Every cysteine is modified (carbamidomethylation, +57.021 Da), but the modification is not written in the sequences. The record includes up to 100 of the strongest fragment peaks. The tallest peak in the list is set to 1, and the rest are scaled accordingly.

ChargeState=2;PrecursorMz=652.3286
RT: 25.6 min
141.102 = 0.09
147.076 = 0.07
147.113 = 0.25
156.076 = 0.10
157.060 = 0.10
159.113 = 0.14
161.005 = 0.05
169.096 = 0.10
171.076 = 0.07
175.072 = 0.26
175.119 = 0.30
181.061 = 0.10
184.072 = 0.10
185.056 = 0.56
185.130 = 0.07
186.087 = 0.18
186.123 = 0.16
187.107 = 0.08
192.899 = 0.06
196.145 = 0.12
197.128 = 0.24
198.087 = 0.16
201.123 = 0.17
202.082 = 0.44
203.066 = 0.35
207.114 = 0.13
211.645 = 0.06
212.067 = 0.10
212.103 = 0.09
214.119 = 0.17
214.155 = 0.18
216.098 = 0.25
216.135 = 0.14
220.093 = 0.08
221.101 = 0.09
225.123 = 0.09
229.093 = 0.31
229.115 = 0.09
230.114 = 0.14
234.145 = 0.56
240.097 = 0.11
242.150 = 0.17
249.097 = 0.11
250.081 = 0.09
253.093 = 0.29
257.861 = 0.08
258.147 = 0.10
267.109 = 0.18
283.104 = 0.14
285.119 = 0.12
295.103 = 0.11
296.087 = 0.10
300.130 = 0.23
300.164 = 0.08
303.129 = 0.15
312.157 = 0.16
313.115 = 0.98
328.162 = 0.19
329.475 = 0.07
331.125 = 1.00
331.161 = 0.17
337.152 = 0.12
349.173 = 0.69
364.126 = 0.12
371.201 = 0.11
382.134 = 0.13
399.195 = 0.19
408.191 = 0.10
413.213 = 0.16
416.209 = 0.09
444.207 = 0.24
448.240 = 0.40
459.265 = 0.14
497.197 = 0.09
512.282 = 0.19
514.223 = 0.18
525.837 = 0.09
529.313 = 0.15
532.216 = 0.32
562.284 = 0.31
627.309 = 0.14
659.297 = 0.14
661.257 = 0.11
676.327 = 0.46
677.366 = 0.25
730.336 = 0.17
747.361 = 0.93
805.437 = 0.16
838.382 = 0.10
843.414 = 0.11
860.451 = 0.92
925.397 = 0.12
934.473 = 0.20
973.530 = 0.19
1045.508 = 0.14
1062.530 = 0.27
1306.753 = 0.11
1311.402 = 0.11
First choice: DSQILANNVDSK
Confidence: near certain
Elemental formula: C53H90N16O22; Theoretical neutral mass: 1302.6416 Da; Mass error: +0.8 ppm; Bond coverage: 10 of 11; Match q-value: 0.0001; Neutral mass: 1302.643 Da; Order not shown by the fragments: D1-S2
Fragment assignments:
- y_1, 147.113
- a_2, 175.072
- b_2-H2O, 185.056
- internal LA, 185.130
- internal AN, 186.087
- internal NV-CO, 186.123
- internal SQ-H2O, 198.087
- b_2, 203.066
- internal NV, 214.119
- internal QI-CO, 214.155
- internal SQ, 216.098
- y_2-H2O, 216.135
- internal NN, 229.093
- y_2, 234.145
- internal QI, 242.150
- internal ANN, 300.130
- a_3, 303.129
- b_3-H2O, 313.115
- internal NNV, 328.162
- b_3, 331.125
- y_3-H2O, 331.161
- y_3, 349.173
- internal LANN, 413.213
- b_4, 444.207
- y_4, 448.240
- y_5, 562.284
- y_6-NH3, 659.297
- y_6, 676.327
- y_7-NH3, 730.336
- y_7, 747.361
- y_8-NH3, 843.414
- y_8, 860.451
- y_9, 973.530

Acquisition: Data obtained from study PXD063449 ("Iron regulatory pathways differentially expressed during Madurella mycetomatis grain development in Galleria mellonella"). Organism: Madurella mycetomatis. Sample details: strain: MM55; material: mycelia; treatment: iron limitation; time: 7 days; medium: iron-deplete yeast nitrogen base with glucose and glutamine, pH 6.5; extract: SDS lysate, FASP tryptic digest. Proteins were subjected to digestion with trypsin. The instrument was Q Exactive, and the fragmentation method was HCD.